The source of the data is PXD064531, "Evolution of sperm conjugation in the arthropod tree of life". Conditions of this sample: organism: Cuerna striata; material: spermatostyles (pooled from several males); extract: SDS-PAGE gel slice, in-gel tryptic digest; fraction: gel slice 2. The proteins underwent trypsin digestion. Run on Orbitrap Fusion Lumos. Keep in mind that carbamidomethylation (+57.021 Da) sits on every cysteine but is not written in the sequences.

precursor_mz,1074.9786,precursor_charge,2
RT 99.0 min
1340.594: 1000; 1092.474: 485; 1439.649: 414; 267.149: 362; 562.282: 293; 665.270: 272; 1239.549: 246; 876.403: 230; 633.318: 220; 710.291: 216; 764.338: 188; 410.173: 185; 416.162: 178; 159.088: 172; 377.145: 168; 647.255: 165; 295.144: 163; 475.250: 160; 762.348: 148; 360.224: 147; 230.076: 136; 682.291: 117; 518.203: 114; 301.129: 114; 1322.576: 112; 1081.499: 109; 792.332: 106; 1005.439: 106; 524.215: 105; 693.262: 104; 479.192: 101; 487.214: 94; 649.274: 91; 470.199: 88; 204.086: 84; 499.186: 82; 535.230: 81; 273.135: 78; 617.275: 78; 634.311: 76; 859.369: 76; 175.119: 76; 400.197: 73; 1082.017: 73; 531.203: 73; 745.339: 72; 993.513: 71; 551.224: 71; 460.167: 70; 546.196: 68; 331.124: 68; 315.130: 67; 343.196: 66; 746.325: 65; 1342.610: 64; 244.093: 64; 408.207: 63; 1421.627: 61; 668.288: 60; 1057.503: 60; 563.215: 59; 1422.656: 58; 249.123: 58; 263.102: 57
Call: FFDNWVTFSENEASDNVK (0.99)
Molecular formula: C97H133N23O33; Calculated mass: 2147.9436 Da; Error: -0.4 ppm; Matched intensity: 65%; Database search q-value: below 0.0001; Observed mass: 2147.943 Da; Order not fixed by the main ion series: N11-E12, N16-K18
Identified fragments:
mz,ion
1340.594,y12
1092.474,y10
1439.649,y13
267.149,a2
562.282,y5
1239.549,y11
876.403,y8
633.318,y6
710.291,b5
410.173,b3
377.145,int FDN
295.144,b2
475.250,y4
360.224,y3
230.076,int DN
301.129,int NW
1322.576,y12-H2O
792.332,b6-NH3
1005.439,y9
524.215,b4
693.262,b5-NH3
273.135,int NW-CO
859.369,y8-NH3
400.197,int NWV
745.339,y7-NH3
460.167,int SENE
331.124,int SEN
315.130,int NEA
343.196,y3-NH3
244.093,int EN
249.123,int TF
263.102,int FD